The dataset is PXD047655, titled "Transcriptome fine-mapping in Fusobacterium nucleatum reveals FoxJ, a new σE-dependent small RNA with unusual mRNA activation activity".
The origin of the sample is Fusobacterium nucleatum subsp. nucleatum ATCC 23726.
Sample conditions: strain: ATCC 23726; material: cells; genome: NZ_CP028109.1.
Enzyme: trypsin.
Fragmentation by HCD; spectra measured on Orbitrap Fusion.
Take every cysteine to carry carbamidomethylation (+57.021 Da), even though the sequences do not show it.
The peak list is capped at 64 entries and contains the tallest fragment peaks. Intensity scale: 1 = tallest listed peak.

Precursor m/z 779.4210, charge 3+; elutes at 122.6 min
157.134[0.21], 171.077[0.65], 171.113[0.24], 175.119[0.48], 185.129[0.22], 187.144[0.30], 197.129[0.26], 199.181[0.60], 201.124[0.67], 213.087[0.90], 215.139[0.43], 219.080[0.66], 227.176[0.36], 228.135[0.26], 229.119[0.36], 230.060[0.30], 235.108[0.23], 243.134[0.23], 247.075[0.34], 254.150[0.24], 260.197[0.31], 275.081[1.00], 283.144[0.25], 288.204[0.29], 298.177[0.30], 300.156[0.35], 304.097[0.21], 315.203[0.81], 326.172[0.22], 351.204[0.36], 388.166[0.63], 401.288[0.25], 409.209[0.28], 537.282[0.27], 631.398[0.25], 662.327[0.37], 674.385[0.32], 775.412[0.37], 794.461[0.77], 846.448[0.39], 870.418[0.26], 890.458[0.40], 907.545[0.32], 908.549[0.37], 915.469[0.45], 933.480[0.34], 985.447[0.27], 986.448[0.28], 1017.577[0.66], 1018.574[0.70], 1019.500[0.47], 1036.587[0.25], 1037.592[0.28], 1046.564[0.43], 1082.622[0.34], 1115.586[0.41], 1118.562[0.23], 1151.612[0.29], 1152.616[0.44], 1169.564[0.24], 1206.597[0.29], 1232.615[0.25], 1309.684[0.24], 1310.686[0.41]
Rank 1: RGVEYGLASLCIGGGMGTALILK
ID confidence: highly likely, 90%
Formula: C102H174N28O30S2; Precursor error: +0.8 ppm; Bonds covered: 9 of 22; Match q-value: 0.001; Protein match: Acetyl-CoA C-acetyltransferase (atoB, D5RE94); Taxon: Fusobacterium nucleatum
Fragment matches: {"260.197": "y2", "187.144": "y3²⁺", "1017.577": "y11", "662.327": "b6", "775.412": "b7", "846.448": "b8", "933.480": "b9", "1046.564": "b10", "1206.597": "b11", "915.469": "b9-H2O", "1018.574": "a10"}